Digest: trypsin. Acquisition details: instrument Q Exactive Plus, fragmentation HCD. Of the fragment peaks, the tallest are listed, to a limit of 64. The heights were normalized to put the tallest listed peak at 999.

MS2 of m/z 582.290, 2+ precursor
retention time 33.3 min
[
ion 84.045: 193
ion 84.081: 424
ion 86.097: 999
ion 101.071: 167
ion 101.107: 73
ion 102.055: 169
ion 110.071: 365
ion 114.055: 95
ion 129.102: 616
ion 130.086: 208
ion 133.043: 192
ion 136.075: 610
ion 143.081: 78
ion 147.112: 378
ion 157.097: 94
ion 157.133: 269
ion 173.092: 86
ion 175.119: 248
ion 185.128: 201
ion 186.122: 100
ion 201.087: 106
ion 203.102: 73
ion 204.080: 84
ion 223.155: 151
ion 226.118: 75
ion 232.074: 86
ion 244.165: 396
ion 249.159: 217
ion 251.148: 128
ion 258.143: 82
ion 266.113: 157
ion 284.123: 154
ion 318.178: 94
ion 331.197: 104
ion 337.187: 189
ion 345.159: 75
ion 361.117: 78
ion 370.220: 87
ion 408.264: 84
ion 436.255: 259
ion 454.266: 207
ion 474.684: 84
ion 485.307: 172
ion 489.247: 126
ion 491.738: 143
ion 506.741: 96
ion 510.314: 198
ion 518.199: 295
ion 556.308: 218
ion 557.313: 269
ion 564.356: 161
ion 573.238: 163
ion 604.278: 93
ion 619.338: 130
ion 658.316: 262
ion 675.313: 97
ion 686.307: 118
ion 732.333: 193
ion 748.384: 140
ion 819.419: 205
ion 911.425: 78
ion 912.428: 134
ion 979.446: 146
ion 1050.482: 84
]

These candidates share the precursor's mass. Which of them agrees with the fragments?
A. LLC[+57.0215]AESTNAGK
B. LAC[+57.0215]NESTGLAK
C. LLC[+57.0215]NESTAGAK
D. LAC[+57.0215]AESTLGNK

LAC[+57.0215]AESTLGNK, candidate D.

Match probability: 99%
Peak identities:
ion	m/z
immonium L/I	86.097
y1-H2O	129.102
immonium K-NH3	84.081
y1	147.112
a2	157.133
y1-NH3	130.086
y8	819.419
b2	185.128
immonium E-H2O	84.045
immonium C(cam)	133.043
immonium E	102.055
y9	979.446
y7	748.384
y6	619.338
y3	318.178
y10	1050.482
y5-NH3^2	258.143
int C[+57.0215]AE	361.117
b3	345.159
immonium K	101.107